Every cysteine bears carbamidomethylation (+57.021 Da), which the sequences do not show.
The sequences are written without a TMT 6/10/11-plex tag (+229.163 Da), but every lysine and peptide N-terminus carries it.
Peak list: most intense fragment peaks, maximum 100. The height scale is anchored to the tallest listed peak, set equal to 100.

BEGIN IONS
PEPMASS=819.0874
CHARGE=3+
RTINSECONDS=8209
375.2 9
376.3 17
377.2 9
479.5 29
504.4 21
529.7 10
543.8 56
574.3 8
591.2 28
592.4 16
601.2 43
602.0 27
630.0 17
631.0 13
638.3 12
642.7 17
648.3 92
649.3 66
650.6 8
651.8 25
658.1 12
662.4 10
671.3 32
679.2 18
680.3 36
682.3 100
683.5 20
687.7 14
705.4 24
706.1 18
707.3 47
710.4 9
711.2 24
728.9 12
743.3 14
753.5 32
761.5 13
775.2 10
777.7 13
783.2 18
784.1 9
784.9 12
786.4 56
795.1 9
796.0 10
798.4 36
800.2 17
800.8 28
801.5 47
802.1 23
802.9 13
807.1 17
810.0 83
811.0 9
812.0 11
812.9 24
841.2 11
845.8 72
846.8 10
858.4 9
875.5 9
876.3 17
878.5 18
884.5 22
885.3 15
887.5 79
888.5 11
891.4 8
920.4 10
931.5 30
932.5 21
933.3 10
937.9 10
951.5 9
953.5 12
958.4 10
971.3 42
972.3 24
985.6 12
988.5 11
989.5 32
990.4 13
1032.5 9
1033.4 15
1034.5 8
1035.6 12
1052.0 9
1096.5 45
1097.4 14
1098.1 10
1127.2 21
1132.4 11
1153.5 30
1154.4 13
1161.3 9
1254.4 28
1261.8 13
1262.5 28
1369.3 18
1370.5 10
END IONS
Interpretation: AYGWLHEDTGPDSDPVVIVR
Confidence: 99%
Competing matches: none in contention
Mods: only the fixed ones
Calculated mass: 2454.2382 Da
Mass error: +0.9 ppm
Explained intensity: 29%
Backbone bonds with an ion: 9 of 19
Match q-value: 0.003
Source protein: NACHT and WD repeat domain-containing protein 2 (Nwd2, Q6P5U7)
Observed mass: 2454.240 Da
Order not fixed by the main ion series: A1-W4, L5-E7, S13-D14, P15-V16, V17-R20
Marked peaks: y6 (682.3); y8 (884.5); y10 (1096.5); y11 (1153.5); b4 (707.3); b7++ (543.8); b8++ (601.2); b9++ (651.8); b10++ (680.3); b11++ (728.9); b12++ (786.4); b14++ (887.5); b16++ (985.6); b10-H2O++ (671.3); y6 iso1 (683.5); y10 iso1 (1097.4); y11 iso1 (1154.4)

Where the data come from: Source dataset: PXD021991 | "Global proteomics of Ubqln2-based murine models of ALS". Species listed for the study: Homo sapiens and Mus musculus. Urea lysis, reduction/alkylation, methanol-chloroform precipitation, LysC/trypsin digestion, TMT10-plex labelling, basic-pH reversed-phase fractionation (12 fractions), nanoLC C18 with SPS-MS3 on an Orbitrap Fusion. The sample: material: hippocampus; tmt channels: Ubqln2 knockout and wild type littermates mixed; method: TMT10-plex SPS-MS3, Orbitrap Fusion; fraction: 3. The digesting enzyme was trypsin. Method used for fragmentation: CID. Fragment m/z values are accurate only to about 0.5.